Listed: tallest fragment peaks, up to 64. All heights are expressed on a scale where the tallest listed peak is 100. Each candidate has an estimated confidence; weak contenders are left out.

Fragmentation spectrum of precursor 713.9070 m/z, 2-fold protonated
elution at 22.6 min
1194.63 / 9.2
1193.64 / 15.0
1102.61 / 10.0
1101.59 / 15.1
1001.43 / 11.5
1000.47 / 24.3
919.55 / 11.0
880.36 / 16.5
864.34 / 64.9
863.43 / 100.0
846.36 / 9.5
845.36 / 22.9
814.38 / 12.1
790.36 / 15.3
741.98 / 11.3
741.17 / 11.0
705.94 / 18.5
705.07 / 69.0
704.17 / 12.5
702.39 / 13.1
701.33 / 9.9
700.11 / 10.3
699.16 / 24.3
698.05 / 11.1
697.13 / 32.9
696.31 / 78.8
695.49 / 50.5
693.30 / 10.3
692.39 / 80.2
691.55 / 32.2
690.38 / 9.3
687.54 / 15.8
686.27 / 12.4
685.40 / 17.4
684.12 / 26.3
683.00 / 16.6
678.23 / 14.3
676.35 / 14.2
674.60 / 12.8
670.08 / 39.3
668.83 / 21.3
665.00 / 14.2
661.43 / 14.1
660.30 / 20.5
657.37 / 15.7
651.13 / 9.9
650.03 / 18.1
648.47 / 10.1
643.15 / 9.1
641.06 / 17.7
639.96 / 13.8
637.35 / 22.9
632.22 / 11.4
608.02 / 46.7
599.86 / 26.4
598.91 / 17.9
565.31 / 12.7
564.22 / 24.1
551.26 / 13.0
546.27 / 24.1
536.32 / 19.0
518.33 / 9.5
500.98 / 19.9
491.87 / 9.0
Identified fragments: 500.98 -> y8^2+; 536.32 -> a5; 546.27 -> b5-H2O; 564.22 -> b5; 608.02 -> y10^2+; 637.35 -> y5; 705.07 -> precursor-H2O^2+; 790.36 -> b7; 863.43 -> y7; 864.34 -> y7 isotope; 1000.47 -> y8; 1001.43 -> y8 isotope; 1101.59 -> y9; 1102.61 -> y9 isotope; 1193.64 -> b10; 1194.63 -> b10 isotope
Top candidate: LVLTHPEKFQSK, 0.99
PTMs: none
Precursor mass error: +1.0 ppm
Explained intensity: 35%
Protein: Protein disulfide-isomerase A4 (Pdia4, P08003)
Species: Mus musculus
Order not fixed by the main ion series: L1-V2, P6-E7, K8-Q10, S11-K12

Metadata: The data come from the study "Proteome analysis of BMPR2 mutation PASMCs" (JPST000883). Sample: Mus musculus. The sample: material: pulmonary artery smooth muscle cells; genotype: BMPR2 mutant, PERK conditional knockout; treatment: hypoxia. Digest: trypsin. The measurements were made on Orbitrap Fusion ETD. The fragment scans are low resolution (about ±0.5 m/z).